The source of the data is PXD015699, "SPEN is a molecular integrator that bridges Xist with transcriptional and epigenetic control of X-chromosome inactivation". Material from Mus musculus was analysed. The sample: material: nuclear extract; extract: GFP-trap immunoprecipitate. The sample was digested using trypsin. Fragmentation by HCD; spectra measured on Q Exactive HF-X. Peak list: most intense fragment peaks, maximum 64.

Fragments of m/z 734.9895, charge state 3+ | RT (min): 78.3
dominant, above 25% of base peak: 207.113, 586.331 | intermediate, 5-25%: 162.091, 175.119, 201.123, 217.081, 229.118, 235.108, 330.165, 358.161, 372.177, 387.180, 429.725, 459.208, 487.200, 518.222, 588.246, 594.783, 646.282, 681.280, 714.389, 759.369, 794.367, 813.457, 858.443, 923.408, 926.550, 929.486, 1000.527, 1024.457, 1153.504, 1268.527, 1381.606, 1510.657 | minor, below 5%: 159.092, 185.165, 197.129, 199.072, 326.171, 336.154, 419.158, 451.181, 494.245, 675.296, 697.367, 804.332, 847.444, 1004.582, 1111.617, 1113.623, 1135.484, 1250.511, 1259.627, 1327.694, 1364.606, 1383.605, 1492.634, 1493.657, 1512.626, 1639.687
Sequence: SFTDLEELDETELYMCHK
Estimated probability: 0.99
Mods: none | Theoretical neutral mass: 2201.9497 Da | Error: -1.4 ppm | Matched intensity: 63% | Protein's organism: Mus musculus | Observed mass: 2201.947 Da | Order not shown by the fragments: S1-F2, C16-K18
Annotated peaks: internal TD-H2O 199.072; internal DL-CO 201.123; a2+ 207.113; internal TD 217.081; internal DL 229.118; b2+ 235.108; internal TDL 330.165; b3+ 336.154; internal DLE 358.161; internal LEE 372.177; y3+ 387.180; b4+ 451.181; internal TDLE 459.208; internal DLEE 487.200; y4+ 518.222; b6-H2O+ 675.296; y5+ 681.280; y6+ 794.367; b7-H2O+ 804.332; y7+ 923.408; y8+ 1024.457; y9-H2O+ 1135.484; y9+ 1153.504; y10-H2O+ 1250.511; y10+ 1268.527; y11+ 1381.606; y12-H2O+ 1492.634; y12+ 1510.657; y13+ 1639.687